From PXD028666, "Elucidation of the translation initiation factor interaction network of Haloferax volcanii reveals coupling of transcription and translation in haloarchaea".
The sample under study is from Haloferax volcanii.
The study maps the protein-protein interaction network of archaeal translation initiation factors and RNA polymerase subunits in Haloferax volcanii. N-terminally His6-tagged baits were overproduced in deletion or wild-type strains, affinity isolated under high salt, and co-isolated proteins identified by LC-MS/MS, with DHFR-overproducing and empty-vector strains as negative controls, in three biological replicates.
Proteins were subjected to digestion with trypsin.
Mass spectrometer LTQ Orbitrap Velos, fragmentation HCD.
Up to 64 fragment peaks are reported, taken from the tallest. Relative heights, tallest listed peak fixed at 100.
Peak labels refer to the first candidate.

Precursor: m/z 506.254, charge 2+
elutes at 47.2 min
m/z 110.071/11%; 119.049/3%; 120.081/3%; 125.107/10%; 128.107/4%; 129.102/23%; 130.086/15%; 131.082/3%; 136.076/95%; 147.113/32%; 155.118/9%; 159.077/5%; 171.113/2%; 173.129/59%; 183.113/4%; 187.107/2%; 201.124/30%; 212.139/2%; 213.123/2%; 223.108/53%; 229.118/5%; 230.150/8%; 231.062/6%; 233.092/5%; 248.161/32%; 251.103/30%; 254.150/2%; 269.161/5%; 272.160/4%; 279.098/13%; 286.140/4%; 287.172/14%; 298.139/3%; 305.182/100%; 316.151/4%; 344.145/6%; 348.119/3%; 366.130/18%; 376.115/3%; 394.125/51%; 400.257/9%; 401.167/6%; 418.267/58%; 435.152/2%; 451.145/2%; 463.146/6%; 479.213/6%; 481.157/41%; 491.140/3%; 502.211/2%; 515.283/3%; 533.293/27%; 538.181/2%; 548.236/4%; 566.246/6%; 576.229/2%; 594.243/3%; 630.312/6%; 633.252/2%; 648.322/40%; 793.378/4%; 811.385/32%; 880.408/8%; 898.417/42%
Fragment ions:
m/z 147.113: y1
m/z 248.161: y2
m/z 305.182: y3
m/z 418.267: y4
m/z 533.293: y5
m/z 648.322: y6
m/z 811.385: y7
m/z 898.417: y8
m/z 201.124: b2
m/z 479.213: b4
m/z 594.243: b5
m/z 129.102: y1-H2O
m/z 130.086: y1-NH3
m/z 230.150: y2-H2O
m/z 287.172: y3-H2O
m/z 400.257: y4-H2O
m/z 515.283: y5-H2O
m/z 630.312: y6-H2O
m/z 316.151: y6-NH3++
m/z 793.378: y7-H2O
m/z 880.408: y8-H2O
m/z 183.113: b2-H2O
m/z 576.229: b5-H2O
m/z 173.129: a2
m/z 566.246: a5
m/z 131.082: internal GT-CO
m/z 159.077: internal GT
m/z 171.113: internal IG
m/z 223.108: internal SY-CO
m/z 229.118: internal DI
m/z 231.062: internal DD
m/z 233.092: internal SY-H2O
m/z 251.103: internal SY
m/z 254.150: internal IGT-H2O
m/z 272.160: internal IGT
m/z 279.098: internal YD
m/z 286.140: internal DIG
m/z 344.145: internal DDI
m/z 348.119: internal SYD-H2O
m/z 366.130: internal SYD
m/z 394.125: internal YDD
m/z 401.167: internal DDIG
m/z 481.157: internal SYDD
m/z 136.076: imm Y
Best match: LSYDDIGTK
Est. probability: 0.99
Alternative assignments: -
Modifications: none | Chemical formula: C44H70N10O17